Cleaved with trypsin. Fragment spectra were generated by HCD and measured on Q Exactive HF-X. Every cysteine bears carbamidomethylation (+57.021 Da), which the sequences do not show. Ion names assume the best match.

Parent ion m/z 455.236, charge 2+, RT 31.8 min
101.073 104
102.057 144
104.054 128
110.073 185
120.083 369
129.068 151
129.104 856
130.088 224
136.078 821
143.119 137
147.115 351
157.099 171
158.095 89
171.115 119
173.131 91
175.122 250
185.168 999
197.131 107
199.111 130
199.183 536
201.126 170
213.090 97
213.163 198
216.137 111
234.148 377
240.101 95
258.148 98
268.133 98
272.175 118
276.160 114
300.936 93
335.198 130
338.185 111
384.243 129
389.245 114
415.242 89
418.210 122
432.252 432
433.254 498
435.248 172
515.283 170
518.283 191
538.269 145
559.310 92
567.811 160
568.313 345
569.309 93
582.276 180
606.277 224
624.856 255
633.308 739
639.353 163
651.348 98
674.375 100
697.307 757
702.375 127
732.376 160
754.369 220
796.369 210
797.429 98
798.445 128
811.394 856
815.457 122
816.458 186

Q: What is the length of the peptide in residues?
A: The peptide is 7 residues long.

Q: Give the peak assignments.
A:
185.168	a2
136.078	Imm-Y
697.307	y5
633.308	y5-64
175.122	y1
796.369	y6
213.163	b2
518.283	y4-64
582.276	y4
435.248	y3
732.376	y6-64
104.054	Imm-M
418.210	y3-17
272.175	y2
158.095	y1-17

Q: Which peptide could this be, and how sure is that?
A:
- LVDM[+15.9949]YPR (confidence 0.98)

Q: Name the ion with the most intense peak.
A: At m/z 185.168: a2, corresponding to the first 2 residues (LV), charge 1+, minus CO.

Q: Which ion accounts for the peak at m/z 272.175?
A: Peak at m/z 272.175, assigned y2: the last 2 residues (PR), charge 1+.

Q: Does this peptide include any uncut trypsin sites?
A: The peptide contains none.

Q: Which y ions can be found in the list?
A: y1, y2, y3, y4, y5 and y6.